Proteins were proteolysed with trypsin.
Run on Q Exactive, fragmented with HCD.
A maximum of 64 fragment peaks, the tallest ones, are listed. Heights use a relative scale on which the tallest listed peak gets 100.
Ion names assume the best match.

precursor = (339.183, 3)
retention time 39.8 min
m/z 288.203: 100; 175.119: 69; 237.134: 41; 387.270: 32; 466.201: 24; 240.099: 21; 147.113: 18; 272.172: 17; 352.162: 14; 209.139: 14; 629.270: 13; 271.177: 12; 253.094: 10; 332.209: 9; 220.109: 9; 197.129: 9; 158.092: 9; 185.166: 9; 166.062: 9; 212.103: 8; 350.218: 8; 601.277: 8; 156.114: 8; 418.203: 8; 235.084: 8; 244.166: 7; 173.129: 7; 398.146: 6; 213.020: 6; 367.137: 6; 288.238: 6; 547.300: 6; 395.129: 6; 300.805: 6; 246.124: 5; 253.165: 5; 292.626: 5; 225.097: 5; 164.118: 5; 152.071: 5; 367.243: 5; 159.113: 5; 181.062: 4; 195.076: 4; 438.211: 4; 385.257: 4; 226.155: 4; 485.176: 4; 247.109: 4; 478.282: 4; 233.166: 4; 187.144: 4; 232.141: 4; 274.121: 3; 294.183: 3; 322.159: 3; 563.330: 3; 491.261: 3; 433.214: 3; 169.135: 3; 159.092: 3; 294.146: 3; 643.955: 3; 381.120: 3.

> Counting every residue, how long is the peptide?
Peptide length = 8 residues.

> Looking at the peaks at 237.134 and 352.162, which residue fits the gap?
Observed difference: 115.028. Matching residue: aspartate (D). Residue mass: 115.027.

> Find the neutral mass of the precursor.
1014.527 Da = 3 × (m/z − 1.00728).

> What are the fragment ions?
175.12: y1
288.20: y2
387.27: y3
237.13: b2
352.16: b3
466.20: b4
629.27: b5
158.09: y1-NH3
271.18: y2-NH3
209.14: a2
438.21: a4
601.28: a5
225.10: internal HD-CO
253.09: internal HD
367.14: internal HDN

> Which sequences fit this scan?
{"VHDNYVIR": "very high"}

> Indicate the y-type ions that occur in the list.
y1, y2 and y3.